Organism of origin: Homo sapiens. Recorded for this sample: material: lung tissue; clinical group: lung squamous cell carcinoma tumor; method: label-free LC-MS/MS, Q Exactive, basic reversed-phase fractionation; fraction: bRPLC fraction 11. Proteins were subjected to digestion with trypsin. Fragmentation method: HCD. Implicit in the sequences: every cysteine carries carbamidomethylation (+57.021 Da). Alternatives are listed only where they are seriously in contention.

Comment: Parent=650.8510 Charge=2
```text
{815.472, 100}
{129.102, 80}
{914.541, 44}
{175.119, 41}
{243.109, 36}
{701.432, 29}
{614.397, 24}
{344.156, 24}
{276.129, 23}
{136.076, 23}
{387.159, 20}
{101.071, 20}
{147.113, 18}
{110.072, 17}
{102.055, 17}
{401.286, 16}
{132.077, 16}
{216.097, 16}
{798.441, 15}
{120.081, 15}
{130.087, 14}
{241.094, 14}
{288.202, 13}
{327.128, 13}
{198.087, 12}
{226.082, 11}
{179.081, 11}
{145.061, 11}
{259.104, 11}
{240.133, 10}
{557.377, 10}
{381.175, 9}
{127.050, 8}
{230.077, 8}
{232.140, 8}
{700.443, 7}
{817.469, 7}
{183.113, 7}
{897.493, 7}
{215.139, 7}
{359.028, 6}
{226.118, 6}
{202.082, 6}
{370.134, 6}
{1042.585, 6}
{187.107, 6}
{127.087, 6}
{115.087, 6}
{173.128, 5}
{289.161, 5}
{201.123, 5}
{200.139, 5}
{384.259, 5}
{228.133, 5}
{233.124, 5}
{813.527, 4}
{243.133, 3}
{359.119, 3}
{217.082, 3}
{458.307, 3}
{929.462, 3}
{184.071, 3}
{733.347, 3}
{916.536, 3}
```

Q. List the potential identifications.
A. (+43.01)-TNQVNSGGVLLR [confident]

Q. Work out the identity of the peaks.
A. 101.07 immonium Q | 145.06 b1 | 175.12 y1 | 184.07 int. NS-H2O | 200.14 int. QV-CO | 202.08 int. NS | 228.13 int. QV | 241.09 b2-H2O | 243.11 int. NQ | 259.10 b2 | 288.20 y2 | 370.13 b3-NH3 | 384.26 y3-NH3 | 387.16 b3 | 401.29 y3 | 557.38 y5 | 614.40 y6 | 701.43 y7 | 798.44 y8-NH3 | 815.47 y8 | 914.54 y9

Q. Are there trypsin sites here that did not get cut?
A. No, none.

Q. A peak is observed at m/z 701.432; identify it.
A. What appears at m/z 701.432 is y7, namely the last 7 residues (SGGVLLR), charge 1+.